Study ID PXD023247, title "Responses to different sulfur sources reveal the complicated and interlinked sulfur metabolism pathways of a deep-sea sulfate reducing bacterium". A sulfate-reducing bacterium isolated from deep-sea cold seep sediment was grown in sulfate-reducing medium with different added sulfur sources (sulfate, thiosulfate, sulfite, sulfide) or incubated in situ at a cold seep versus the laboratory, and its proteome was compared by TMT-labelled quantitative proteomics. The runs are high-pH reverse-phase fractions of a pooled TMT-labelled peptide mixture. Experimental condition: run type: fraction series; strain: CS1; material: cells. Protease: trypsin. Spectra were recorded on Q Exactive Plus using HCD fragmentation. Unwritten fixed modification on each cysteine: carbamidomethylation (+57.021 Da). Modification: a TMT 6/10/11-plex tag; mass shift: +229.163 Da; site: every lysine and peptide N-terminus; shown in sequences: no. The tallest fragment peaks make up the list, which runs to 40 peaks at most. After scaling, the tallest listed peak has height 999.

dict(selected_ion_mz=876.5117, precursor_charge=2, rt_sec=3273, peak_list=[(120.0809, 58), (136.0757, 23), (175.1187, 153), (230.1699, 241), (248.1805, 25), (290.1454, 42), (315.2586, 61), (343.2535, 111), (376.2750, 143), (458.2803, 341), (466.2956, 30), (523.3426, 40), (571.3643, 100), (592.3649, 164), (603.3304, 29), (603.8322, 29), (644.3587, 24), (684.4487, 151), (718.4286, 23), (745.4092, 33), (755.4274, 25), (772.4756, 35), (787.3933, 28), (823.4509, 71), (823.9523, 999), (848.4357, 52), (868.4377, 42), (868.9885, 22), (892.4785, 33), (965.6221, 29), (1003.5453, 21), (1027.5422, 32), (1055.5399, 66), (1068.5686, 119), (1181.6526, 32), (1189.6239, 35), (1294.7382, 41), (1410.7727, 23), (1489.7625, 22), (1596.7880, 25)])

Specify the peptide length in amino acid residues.
A total of 14 residues.

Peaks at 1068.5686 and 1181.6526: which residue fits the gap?
Difference 113.0840, in line with leucine or isoleucine (L/I) (residue mass 113.0841).

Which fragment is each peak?
- 175.1187: y(1)
- 230.1699: cleaved tag
- 290.1454: y(2)
- 315.2586: a(1)
- 343.2535: b(1)
- 458.2803: b(2)
- 571.3643: b(3)
- 684.4487: b(4)
- 787.3933: y(7)
- 965.6221: b(7)
- 1068.5686: y(10)
- 1181.6526: y(11)
- 1294.7382: y(12)

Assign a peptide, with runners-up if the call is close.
{"LDILPAIGPTIEDR": "99%"}